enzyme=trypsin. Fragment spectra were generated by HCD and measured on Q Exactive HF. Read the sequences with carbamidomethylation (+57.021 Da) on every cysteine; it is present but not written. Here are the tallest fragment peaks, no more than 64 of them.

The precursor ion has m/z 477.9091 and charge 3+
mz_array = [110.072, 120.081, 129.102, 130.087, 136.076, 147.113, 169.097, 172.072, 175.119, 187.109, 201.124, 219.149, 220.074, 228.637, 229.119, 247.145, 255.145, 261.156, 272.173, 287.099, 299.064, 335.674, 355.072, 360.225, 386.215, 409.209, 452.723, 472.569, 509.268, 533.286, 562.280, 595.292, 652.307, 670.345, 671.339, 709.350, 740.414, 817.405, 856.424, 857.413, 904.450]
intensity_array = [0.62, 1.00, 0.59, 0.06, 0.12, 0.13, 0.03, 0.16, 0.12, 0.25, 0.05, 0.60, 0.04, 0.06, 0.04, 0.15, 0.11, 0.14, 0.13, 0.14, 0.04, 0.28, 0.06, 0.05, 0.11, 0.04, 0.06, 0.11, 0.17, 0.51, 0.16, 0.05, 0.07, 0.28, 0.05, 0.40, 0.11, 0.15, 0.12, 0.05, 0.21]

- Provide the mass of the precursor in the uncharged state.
  Multiplying (m/z − 1.00728) by 3 gives a neutral mass of 1430.705 Da.

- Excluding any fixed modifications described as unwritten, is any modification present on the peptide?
  No modification to report.

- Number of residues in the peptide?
  Number of residues: 12.

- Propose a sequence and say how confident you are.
  KNGDISFHFNPR
Confidence: 99%
Competing matches: none close

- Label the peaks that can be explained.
  120.081: immonium F; 110.072: immonium H; 533.286: y4; 335.674: y5^2; 670.345: y5; 904.450: y7; 509.268: y8^2; 172.072: internal NG; 817.405: y6; 287.099: internal NGD; 272.173: y2; 175.119: y1; 255.145: y2-NH3; 386.215: y3; 652.307: y11^2; 452.723: y7^2; 595.292: y10^2; 201.124: internal IS; 229.119: internal DI; 409.209: y6^2

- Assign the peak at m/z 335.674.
  What appears at m/z 335.674 is y5^2, namely the last 5 residues (HFNPR), charge 2+.